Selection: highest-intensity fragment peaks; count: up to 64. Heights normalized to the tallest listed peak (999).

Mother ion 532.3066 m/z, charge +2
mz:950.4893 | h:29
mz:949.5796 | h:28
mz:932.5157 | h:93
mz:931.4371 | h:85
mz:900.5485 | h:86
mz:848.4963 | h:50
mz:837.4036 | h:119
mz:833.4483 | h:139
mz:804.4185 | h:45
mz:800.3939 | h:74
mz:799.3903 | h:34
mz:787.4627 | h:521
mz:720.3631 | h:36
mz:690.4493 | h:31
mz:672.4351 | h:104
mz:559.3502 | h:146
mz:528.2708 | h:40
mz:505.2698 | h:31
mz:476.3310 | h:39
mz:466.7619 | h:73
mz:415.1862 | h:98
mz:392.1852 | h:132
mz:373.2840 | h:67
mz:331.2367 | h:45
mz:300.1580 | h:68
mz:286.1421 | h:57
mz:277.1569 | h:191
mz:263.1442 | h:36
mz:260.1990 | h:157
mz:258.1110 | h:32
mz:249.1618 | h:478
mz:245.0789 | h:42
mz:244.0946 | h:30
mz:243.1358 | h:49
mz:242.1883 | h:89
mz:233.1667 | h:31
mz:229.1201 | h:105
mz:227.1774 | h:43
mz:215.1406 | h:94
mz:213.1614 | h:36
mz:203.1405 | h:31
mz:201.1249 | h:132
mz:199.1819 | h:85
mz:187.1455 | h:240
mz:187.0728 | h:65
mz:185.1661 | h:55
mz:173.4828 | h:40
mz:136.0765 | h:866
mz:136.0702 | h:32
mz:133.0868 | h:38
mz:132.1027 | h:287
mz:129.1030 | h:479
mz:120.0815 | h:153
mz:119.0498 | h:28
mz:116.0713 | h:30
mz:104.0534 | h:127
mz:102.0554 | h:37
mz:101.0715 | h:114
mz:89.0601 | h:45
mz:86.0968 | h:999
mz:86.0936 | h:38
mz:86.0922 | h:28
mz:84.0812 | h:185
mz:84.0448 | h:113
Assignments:
132.1027,y1 +I
559.3502,y5
672.4351,y6 +L
787.4627,y7 +D
900.5485,y8 +I
277.1569,b2 +YI
392.1852,b3 +D
505.2698,b4 +L
833.4483,b7 +LNT
932.5157,b8 +V
213.1614,y2-H2O
249.1618,a2
199.1819,int LL-CO
201.1249,int TV
227.1774,int LL
229.1201,int ID
86.0968,imm L/I
136.0765,imm Y
Shortlist:
  YIDLLNTVI (high)
Molecular formula: C50H82N10O15; Intensity explained: 56%; Bond coverage: 6 of 8; Source protein: Netrin-G1 (NTNG1, Q9Y2I2); Species: Homo sapiens; Stretches of unproven order: L5-T7

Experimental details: The sample originates from Homo sapiens. Experimental condition: run type: fraction series; strain: SK-N-MC expressing HLA-A*02:01; material: cells; health: Ewing sarcoma; treatment: interferon gamma; dose: 100 IU/mL; time: 24 h; extract: HLA class I peptides (bb7.2 immunoprecipitation); fraction: 3. No protease step here; the peptides were measured undigested. The spectra come from Orbitrap Fusion, and fragmentation was by HCD.